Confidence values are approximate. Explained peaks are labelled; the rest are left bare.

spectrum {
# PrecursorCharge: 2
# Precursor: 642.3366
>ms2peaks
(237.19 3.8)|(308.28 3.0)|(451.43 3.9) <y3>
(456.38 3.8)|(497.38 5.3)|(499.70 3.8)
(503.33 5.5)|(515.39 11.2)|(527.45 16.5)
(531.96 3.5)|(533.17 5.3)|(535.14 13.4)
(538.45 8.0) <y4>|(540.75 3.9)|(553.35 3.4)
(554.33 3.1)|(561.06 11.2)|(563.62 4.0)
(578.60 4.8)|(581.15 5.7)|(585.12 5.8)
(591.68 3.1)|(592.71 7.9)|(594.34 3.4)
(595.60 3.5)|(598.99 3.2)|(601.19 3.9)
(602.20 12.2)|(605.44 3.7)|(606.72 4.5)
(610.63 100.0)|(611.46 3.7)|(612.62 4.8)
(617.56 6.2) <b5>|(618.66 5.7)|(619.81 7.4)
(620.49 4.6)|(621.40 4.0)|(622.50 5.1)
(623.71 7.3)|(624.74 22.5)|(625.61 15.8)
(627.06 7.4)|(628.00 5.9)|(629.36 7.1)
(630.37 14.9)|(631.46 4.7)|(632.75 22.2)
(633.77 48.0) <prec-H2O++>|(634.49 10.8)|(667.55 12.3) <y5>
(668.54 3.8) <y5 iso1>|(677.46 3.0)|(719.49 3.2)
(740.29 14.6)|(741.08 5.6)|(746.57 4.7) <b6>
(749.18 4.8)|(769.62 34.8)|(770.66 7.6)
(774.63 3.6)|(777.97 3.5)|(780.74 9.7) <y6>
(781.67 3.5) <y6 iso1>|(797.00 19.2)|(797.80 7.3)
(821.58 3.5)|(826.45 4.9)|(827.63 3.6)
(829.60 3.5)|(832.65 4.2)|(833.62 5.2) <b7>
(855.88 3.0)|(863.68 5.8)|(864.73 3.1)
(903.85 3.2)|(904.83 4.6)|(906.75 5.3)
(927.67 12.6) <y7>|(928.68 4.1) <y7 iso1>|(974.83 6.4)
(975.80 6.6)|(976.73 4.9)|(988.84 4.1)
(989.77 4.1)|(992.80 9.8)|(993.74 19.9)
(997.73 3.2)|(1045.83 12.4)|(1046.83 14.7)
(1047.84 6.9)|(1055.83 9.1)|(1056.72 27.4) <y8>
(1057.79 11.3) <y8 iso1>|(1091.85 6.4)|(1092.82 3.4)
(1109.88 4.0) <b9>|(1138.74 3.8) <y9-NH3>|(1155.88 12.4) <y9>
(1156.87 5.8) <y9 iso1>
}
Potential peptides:
1. KVEM[+15.9949]IESYLR - 99%
Theoretical neutral mass: 1282.6591 Da; Mass error: -0.4 ppm; Matched intensity: 22%; Bond coverage: 8 of 9; Stretches of unproven order: Y8-L9

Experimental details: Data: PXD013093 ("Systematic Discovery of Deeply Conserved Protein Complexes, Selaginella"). The analysed material came from Selaginella moellendorffii. Digested with trypsin. Mass spectrometer used: Orbitrap Fusion Lumos. Fragment masses are of low resolution, good to about 0.5 m/z.